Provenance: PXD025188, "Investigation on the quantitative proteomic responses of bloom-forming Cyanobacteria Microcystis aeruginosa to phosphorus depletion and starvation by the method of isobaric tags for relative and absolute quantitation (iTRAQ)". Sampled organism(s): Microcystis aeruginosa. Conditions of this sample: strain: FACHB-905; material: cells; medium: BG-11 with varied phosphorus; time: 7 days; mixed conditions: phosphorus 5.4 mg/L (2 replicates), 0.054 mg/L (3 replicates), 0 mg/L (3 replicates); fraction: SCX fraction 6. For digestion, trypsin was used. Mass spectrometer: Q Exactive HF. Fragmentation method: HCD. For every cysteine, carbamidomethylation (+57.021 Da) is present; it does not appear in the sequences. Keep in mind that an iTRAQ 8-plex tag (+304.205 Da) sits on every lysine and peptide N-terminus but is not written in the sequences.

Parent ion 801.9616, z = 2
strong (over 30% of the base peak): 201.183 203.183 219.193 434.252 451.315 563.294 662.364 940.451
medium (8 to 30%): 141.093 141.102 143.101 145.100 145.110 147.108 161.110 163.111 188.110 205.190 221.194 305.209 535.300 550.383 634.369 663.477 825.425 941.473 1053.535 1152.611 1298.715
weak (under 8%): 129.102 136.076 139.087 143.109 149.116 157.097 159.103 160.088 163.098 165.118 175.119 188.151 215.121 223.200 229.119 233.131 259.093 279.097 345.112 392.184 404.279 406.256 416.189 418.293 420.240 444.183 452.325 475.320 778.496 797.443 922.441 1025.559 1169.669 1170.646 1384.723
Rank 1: EEVYDLVK
ID confidence: 99%
Modified residues: only the fixed ones
Elemental formula: C59[13C]14H119N15[15N]2O22
Error: -2.5 ppm
Intensity explained: 39%
Bond coverage: 7 of 7
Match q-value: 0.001
Species: Microcystis aeruginosa
Precursor neutral mass: 1601.909 Da
Order not fixed by the main ion series: none
Fragment annotation: 451.32 = y1 +K, 550.38 = y2 +V, 778.50 = y4 +DL, 1169.67 = y7 +EVY, 434.25 = b1 +E, 563.29 = b2 +E, 662.36 = b3 +V, 825.43 = b4 +Y, 940.45 = b5 +D, 1053.54 = b6 +L, 1152.61 = b7 +V, 922.44 = b5-H2O, 406.26 = a1, 535.30 = a2, 634.37 = a3, 136.08 = imm Y, 305.21 = intact tag